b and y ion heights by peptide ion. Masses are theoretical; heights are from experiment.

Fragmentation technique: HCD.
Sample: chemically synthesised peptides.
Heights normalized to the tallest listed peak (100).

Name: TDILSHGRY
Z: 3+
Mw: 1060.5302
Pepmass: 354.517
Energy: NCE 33
Mass,rel_int,Annotation
182.081,4,y1
217.082,7,b2
266.635,44,y4 2+
310.151,29,y5 2+
338.182,6,y2
366.693,15,y6 2+
395.204,44,y3
532.263,36,y4
619.295,100,y5
732.379,52,y6
//

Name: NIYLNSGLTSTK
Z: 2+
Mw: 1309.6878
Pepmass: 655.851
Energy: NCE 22
Mass,rel_int,Annotation
147.113,1,y1
228.134,65,b2
248.160,2,y2
335.193,5,y3
391.198,34,b3
436.240,6,y4
504.282,9,b4
542.288,17,y10 2+
549.324,1,y5
598.830,4,y11 2+
606.346,6,y6
618.325,3,b5
693.378,12,y7
705.357,1,b6
807.421,35,y8
920.505,35,y9
1083.568,100,y10
//

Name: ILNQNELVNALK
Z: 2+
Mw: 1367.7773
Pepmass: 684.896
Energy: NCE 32
Mass,rel_int,Annotation
147.113,71,y1
227.175,98,b2
260.197,72,y2
331.234,30,y3
341.218,27,b3
445.277,100,y4
469.277,6,b4
514.790,7,y9 2+
544.345,66,y5
571.812,12,y10 2+
628.354,4,y11 2+
657.429,48,y6
712.362,5,b6
786.472,35,y7
825.446,2,b7
900.515,71,y8
1028.573,25,y9
1038.558,10,b9
1109.595,4,b10
1142.616,67,y10
1255.700,9,y11
//

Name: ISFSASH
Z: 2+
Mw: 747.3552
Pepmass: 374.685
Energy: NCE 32
Mass,rel_int,Annotation
156.077,100,y1
201.123,7,b2
243.109,40,y2
314.146,9,y3
401.178,21,y4
548.246,8,y5
635.278,15,y6
//

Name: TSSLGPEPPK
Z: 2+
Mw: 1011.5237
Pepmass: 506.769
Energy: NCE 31
Mass,rel_int,Annotation
147.113,4,y1
189.087,35,b2
244.166,13,y2
276.119,10,b3
284.160,5,y5 2+
312.671,4,y6 2+
341.218,97,y3
369.213,4,y7 2+
389.203,2,b4
412.729,1,y8 2+
567.314,30,y5
624.335,100,y6
672.320,1,b7
737.419,30,y7
824.451,89,y8
911.483,15,y9
//

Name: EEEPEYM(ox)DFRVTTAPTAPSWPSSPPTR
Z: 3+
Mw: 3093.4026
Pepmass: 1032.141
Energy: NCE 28
Mass,rel_int,Annotation
175.119,8,y1
259.092,18,b2
371.198,8,y7 2+
388.135,8,b3
464.238,6,y8 2+
470.272,18,y4
556.280,31,y10 2+
557.304,4,y5
644.336,8,y6
690.849,25,y13 2+
741.389,100,y7
906.393,4,b15 2+
927.468,14,y8
955.000,6,y18 2+
1014.500,12,y9
1086.048,6,y20 2+
1111.553,100,y10
1182.590,14,y11
1241.097,4,y22 2+
1283.638,8,y12
1354.145,14,y24 2+
1380.691,39,y13
1418.666,4,y25 2+
1714.726,8,b14
//

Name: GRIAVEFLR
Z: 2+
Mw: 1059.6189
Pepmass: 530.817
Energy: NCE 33
Mass,rel_int,Annotation
175.119,100,y1
214.130,33,b2
288.203,6,y2
313.685,4,b6 2+
327.214,5,b3
387.219,5,b7 2+
398.251,6,b4
424.255,2,y7 2+
435.271,45,y3
497.319,14,b5
502.306,7,y8 2+
564.314,31,y4
626.362,69,b6
663.382,33,y5
734.420,62,y6
773.430,51,b7
847.504,54,y7
886.515,29,b8
//

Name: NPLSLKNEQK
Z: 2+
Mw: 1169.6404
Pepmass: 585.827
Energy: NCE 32
Mass,rel_int,Annotation
147.113,21,y1
212.103,25,b2
275.171,16,y2
325.187,36,b3
404.214,4,y3
412.219,10,b4
423.738,6,y7 2+
448.745,3,b8 2+
480.280,25,y8 2+
512.775,1,b9 2+
518.257,23,y4
525.303,1,b5
528.806,100,y9 2+
646.352,25,y5
653.398,3,b6
759.436,23,y6
767.441,3,b7
846.468,94,y7
896.484,13,b8
959.552,25,y8
1024.542,8,b9
1056.605,4,y9
//

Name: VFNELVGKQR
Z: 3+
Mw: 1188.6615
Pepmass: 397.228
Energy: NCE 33
Mass,rel_int,Annotation
175.119,51,y1
244.651,2,y4 2+
247.144,4,b2
294.185,4,y5 2+
303.178,14,y2
350.727,8,y6 2+
415.248,7,y7 2+
431.272,8,y3
472.270,18,y8 2+
488.294,100,y4
545.804,10,y9 2+
587.362,96,y5
700.446,56,y6
829.489,33,y7
943.532,10,y8
//